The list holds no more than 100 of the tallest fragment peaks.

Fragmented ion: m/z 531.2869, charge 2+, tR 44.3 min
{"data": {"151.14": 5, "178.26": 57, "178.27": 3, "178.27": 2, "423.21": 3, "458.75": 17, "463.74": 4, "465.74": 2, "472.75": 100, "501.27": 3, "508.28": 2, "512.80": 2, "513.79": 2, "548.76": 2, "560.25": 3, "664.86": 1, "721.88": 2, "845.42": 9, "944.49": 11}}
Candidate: RLLEDM[Oxidation]AVV (strong)
Mods: oxidation on M6; Monoisotopic mass: 1060.5587 Da; Precursor error: +0.5 ppm; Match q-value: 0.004; Protein: Exocyst complex component 3-like protein 2 (EXOC3L2, Q2M3D2); Location: 322-330; Species: Homo sapiens; Precursor neutral mass: 1060.559 Da
Identified fragments: 423.21 [b7(2+)]; 463.74 [b8-H2O(2+)]; 472.75 [b8(2+)]; 845.42 [b7]; 944.49 [b8]

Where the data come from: Taxon: Homo sapiens. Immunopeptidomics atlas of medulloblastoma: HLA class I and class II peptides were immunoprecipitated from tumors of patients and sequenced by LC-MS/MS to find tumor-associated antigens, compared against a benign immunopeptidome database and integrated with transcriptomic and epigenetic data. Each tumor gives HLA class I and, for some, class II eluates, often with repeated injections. Sample conditions: material: brain tumor tissue; clinical group: medulloblastoma; extract: HLA class I immunoprecipitation (W6/32). The peptides were measured without protease digestion. Instrument: Orbitrap Fusion Lumos (fragmentation by CID).